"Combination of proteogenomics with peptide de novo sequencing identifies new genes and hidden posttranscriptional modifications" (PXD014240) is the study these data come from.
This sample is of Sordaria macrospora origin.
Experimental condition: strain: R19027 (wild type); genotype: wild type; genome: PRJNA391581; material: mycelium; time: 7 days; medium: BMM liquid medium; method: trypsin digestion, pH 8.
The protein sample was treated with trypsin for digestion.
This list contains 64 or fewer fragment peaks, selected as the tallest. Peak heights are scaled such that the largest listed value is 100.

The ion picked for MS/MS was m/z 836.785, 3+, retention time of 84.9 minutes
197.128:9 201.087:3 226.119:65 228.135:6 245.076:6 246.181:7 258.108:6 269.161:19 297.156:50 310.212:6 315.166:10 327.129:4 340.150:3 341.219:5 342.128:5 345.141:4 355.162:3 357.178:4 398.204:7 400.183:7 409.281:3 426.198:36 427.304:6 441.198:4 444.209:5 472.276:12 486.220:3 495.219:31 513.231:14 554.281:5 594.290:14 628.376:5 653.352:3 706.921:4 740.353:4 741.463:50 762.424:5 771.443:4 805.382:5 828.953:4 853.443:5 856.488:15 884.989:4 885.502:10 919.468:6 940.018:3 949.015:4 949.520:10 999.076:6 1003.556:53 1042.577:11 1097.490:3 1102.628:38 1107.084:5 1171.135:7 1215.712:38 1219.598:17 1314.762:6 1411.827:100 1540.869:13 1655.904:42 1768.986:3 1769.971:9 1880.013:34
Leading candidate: [Delta:H(2)C(2)]-AAGAESVQIDEPVLVFDLRPEVK
Reliability: 90%
Mods: an acetaldehyde adduct on the N-terminus; Calculated monoisotopic mass: 2507.3272 Da; Species: Sordaria macrospora; Precursor neutral mass: 2507.333 Da
Marked peaks: y12 = 1411.827 | b3 = 226.119 | y8 = 1003.556 | y6 = 741.463 | b4 = 297.156 | y14 = 1655.904 | y9 = 1102.628 | y10 = 1215.712 | b5 = 426.198 | y16-NH3 = 1880.013 | b6-H2O = 495.219 | a4 = 269.161 | y7 = 856.488 | b6 = 513.231 | b7-H2O = 594.290 | y13 = 1540.869 | y4 = 472.276 | int. SVQ = 315.166 | int. PV = 197.128 | y2 = 246.181 | a5 = 398.204 | int. VQ = 228.135 | int. DE = 245.076 | y11 = 1314.762 | int. GAE = 258.108 | int. PVL = 310.212 | y13-NH3++ = 762.424 | b9 = 853.443 | int. ESVQ = 444.209 | y5 = 628.376 | int. DEP = 342.128 | int. VQI = 341.219 | int. DEPV = 441.198 | y15++ = 884.989 | int. QID = 357.178 | int. GAES = 345.141 | b8 = 740.353 | y16++ = 949.015 | y16-H2O++ = 940.018 | int. AE = 201.087 | int. QIDE = 486.220 | int. PVLV = 409.281 | y15 = 1768.986